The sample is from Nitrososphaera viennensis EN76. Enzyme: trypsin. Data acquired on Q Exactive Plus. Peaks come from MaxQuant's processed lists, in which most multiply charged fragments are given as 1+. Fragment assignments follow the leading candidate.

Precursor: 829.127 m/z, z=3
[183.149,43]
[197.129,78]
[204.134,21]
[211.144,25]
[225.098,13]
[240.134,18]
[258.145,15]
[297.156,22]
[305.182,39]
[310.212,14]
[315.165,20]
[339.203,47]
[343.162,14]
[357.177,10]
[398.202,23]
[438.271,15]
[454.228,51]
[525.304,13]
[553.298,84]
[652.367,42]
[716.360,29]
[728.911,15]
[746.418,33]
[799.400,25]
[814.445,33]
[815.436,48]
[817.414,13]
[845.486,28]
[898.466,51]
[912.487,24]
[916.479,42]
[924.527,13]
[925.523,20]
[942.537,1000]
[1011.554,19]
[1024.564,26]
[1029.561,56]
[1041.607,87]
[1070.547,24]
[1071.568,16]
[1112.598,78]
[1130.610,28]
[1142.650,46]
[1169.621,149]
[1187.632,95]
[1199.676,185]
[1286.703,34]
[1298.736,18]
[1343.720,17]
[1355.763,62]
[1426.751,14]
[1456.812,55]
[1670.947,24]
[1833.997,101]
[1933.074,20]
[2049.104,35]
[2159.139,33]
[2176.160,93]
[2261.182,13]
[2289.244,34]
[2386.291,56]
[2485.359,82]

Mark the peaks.
  204.134 y2 +GK
  305.182 y3 +T
  746.418 y7
  845.486 y8 +V
  942.537 y9 +P
  1041.607 y10 +V
  1142.650 y11 +T
  1199.676 y12 +G
  1298.736 y13 +V
  1355.763 y14 +G
  1456.812 y15 +T
  728.911 y15^2+
  1670.947 y17 +TI
  1833.997 y18 +Y
  1933.074 y19 +V
  1024.564 y20^2+ +D
  2176.160 y21 +Q
  2289.244 y22 +I
  2386.291 y23 +P
  197.129 b2 +VP
  310.212 b3 +I
  438.271 b4 +Q
  553.298 b5 +D
  652.367 b6 +V
  815.436 b7 +Y
  916.479 b8 +T
  1029.561 b9 +I
  1130.610 b10 +T
  1187.632 b11 +G
  1286.703 b12 +V
  1343.720 b13 +G
  258.145 y5-H2O^2+
  924.527 y9-H2O
  2159.139 y21-NH3
  898.466 b8-H2O
  1011.554 b9-H2O
  1112.598 b10-H2O
  1169.621 b11-H2O
  1426.751 b14-H2O
  525.304 a5
  2485.359 precursor
  183.149 int PI-CO
  211.144 int PI
  315.165 int TGVG
  339.203 int PIQ
  343.162 int QDV
  357.177 int IQD
  454.228 int PIQD
  716.360 int PIQDVY

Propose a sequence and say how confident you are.
VPIQDVYTITGVGTVPVGRVETGK
Confidence in the match: 0.99

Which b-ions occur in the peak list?
b2, b3, b4, b5, b6, b7, b8, b9, b10, b11, b12 and b13.